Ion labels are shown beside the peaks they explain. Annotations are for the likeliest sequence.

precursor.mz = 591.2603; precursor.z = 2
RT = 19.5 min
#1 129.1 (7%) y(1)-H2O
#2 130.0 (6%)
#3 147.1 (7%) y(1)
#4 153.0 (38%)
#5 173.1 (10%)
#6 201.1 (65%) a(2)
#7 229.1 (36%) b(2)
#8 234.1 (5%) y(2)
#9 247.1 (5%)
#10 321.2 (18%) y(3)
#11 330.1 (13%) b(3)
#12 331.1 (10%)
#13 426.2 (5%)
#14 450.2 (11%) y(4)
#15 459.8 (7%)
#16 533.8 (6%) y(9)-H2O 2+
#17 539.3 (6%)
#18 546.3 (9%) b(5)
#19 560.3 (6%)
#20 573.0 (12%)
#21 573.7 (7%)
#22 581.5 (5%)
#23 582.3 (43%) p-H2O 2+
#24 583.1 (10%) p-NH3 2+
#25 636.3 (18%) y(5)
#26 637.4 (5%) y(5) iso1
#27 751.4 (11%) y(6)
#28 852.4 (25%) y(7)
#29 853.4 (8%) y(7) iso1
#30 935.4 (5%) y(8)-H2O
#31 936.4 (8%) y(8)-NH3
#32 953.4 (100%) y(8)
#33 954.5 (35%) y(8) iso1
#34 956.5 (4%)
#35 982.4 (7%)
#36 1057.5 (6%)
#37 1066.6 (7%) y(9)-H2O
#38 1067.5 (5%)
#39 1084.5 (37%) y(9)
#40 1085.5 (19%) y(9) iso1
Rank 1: PMTTDWESSK, firm, 99%
Explained intensity: 79%
Backbone bonds with an ion: 9 of 9
From protein: Extracellular solute-binding protein family 1 (Ccel_2997, B8I8V9)
Species: Ruminiclostridium cellulolyticum
Neutral mass: 1180.506 Da
Residues whose order the peaks leave open: none

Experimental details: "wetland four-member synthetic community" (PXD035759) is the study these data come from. Experimental condition: organism: Ruminiclostridium cellulolyticum + Desulfovibrio vulgaris + Methanospirillum hungatei + Methanosaeta concilii; strain: H10 + Hildenborough + JF-1 + GP6; material: cells (quad-culture cell pellet); medium: modified VM medium with 10 g/L cellulose. Proteins were cut into peptides with trypsin. The mass spectrometer used was LTQ Orbitrap Elite, with HCD as the fragmentation method. Fragments were measured at unit resolution, so match them within 0.5 m/z.